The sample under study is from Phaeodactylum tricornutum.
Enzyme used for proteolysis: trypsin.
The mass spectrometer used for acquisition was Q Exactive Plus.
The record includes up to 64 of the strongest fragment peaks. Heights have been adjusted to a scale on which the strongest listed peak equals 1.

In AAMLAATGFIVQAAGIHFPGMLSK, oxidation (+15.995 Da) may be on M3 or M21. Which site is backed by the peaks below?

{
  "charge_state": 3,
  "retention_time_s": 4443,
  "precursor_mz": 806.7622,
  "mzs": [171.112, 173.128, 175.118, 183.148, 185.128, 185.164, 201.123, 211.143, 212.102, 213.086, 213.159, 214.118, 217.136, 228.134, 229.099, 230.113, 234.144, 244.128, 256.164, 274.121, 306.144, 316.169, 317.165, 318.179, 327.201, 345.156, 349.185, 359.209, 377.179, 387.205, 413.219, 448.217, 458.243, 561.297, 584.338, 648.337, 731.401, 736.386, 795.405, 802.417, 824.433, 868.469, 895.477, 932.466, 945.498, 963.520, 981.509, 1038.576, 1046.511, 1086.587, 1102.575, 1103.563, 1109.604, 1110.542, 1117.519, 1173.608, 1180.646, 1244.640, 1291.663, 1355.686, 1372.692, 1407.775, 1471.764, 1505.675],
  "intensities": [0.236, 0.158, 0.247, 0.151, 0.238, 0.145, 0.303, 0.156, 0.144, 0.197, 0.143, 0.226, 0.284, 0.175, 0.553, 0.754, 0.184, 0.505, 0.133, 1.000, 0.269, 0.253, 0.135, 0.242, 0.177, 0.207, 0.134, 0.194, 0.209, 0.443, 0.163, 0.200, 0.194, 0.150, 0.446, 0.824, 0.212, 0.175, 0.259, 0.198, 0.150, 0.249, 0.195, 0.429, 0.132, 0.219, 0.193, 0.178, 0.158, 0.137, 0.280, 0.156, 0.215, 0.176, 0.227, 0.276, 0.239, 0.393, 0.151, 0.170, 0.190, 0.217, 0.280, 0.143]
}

M21 accounts for b3+ at 274.121, b4+ at 387.205 and y6+ at 648.337, which M3 cannot do. The modification is assigned to M21: AAMLAATGFIVQAAGIHFPGM[Oxidation]LSK.

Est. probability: 99%
Annotated peaks: 274.121 (b3+), 648.337 (y6+), 230.113 (internal ATG), 244.128 (internal AAT), 584.338 (y6-CH4SO+), 387.205 (b4+), 932.466 (y8+), 1244.640 (y12+), 1102.575 (y10+), 1471.764 (y14+), 1173.608 (y11+), 306.144 (internal TGF), 795.405 (y7+), 316.169 (internal AML), 868.469 (y8-CH4SO+), 318.179 (internal GFI), 1180.646 (y12-CH4SO+), 1407.775 (y14-CH4SO+), 1109.604 (y11-CH4SO+), 731.401 (y7-CH4SO+), 377.179 (internal ATGF), 458.243 (b5+), 359.209 (a4+), 1372.692 (y13+), 234.144 (y2+), 1038.576 (y10-CH4SO+), 736.386 (y14++), 1355.686 (y13-NH3+), 212.102 (internal ATG-H2O), 256.164 (internal LAA), 945.498 (y18++)